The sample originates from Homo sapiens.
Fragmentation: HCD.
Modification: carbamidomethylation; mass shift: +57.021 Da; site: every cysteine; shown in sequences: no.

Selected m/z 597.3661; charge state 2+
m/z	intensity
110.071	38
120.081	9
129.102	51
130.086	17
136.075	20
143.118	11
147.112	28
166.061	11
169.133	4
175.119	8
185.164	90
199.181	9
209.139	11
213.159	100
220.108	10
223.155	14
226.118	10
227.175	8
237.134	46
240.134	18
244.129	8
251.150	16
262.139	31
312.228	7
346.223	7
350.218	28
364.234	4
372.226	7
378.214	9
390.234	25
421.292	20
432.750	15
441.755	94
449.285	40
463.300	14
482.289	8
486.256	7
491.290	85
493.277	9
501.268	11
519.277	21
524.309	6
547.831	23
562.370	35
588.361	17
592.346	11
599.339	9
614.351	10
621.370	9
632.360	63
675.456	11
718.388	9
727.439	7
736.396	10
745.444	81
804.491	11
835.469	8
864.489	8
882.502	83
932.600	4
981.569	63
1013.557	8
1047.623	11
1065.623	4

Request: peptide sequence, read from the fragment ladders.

For precursor m/z 597.3661 and charge 2+: neutral mass 1192.718 Da.

Take water plus a proton (19.018) as the start and read the y series from the C-terminus:
y1 147.112: +128.094 = K
y2 262.139: +115.027 = D
y3 390.234: +128.095 = K
y4 519.277: +129.043 = E
y5 632.360: +113.083 = L/I
y6 745.444: +113.084 = L/I
y7 882.502: +137.058 = H
y8 981.569: +99.067 = V
From the last y ion to the whole peptide (MH+): 212.16 = a mass that would fit L/I + V

b ions in order from the N-terminus, measured from a proton (1.007):
b2 213.159: +212.152 = a mass that would fit L/I + V
b3 312.228: +99.069 = V
b4 449.285: +137.057 = H
b5 562.370: +113.085 = L/I
b6 675.456: +113.086 = L/I
b7 804.491: +129.035 = E
b9 1047.623: +243.132 = a mass that would fit D + K, or R + S
MH+ - H2O - last b ion: 128.09 = K

That gives <212.152>VHLLEKDK; these steps do not settle the rest. Read L as L or I.

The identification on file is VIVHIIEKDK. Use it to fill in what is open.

212.152 = VI (calculated 212.152)
Peptide mass: 1192.718 Da (calculated).

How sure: 0.99
Ions assigned:
110.071 Imm-H
129.102 y1-H2O
130.086 y1-NH3
147.112 y1
185.164 a2
199.181 int II-CO
209.139 int VH-CO
213.159 b2
223.155 int HI-CO
227.175 int II
237.134 int VH
244.129 y2-H2O
251.150 int HI
262.139 y2
312.228 b3
350.218 int IVH
364.234 int HII
372.226 y3-H2O
390.234 y3
421.292 a4
432.750 y7-H2O 2+
441.755 y7 2+
449.285 b4
463.300 int IVHI
486.256 int IEKD
491.290 y8 2+
493.277 int HIIE
501.268 y4-H2O
519.277 y4
524.309 b9 2+
547.831 y9 2+
562.370 b5
588.361 p-H2O 2+
614.351 y5-H2O
632.360 y5
675.456 b6
727.439 y6-H2O
745.444 y6
804.491 b7
864.489 y7-H2O
882.502 y7
981.569 y8
1047.623 b9